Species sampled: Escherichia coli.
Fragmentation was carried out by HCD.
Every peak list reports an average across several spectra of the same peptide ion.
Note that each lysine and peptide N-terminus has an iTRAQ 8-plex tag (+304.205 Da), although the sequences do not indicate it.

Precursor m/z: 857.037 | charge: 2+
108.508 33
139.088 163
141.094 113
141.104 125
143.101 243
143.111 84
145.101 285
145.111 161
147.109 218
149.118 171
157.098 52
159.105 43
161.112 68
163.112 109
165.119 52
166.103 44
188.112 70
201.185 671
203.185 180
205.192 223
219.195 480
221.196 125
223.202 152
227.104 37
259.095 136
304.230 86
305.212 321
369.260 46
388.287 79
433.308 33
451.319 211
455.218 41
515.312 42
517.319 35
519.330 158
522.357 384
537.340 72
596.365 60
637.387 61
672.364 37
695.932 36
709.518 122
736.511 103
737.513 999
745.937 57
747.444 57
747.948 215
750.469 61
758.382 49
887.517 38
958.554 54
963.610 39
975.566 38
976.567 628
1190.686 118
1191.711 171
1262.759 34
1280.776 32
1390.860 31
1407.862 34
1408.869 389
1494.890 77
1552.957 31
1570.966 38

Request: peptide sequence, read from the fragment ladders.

With a charge of 2+, the precursor at m/z 857.037 amounts to 1712.059 Da as a neutral molecule.

y ions in order from the C-terminus, measured from water plus a proton (19.018):
y1 451.319: +432.301 = K(+304.21)
y2 522.357: +71.038 = A
y3 637.387: +115.030 = D
y4 750.469: +113.082 = L/I
y6 976.567: +226.098 = tentatively E + P, order unknown
MH+ minus the last y ion: 736.50 = K(+304.21) with the terminal +304.21

b ladder as read from the N-terminus, with a proton (1.007) as the base:
b1 737.513: +736.506 = K(+304.21) with the terminal +304.21
b3 963.610: +226.097 = tentatively E + P, order unknown
b ion 1262.759: +299.149 = tentatively L/I + W, order unknown
Last b -> MH+ - H2O (whole peptide): 432.30 = K(+304.21)

Sequence with mass gaps: K<gap 226.097>LDAK. Each L may be isoleucine.

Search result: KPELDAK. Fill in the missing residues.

- PE: calculated 226.095, observed 226.097
Whole peptide: calculated 1712.060 Da, measured 1712.059.

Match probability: 99%
Marked peaks: 451.319: y_1, 522.357: y_2, 637.387: y_3, 750.469: y_4, 976.567: y_6, 737.513: b_1, 963.610: b_3, 596.365: b_5++, 1262.759: b_6, 433.308: y_1-H2O, 958.554: y_6-H2O, 709.518: a_1, 455.218: PELD internal, 305.212: cleaved tag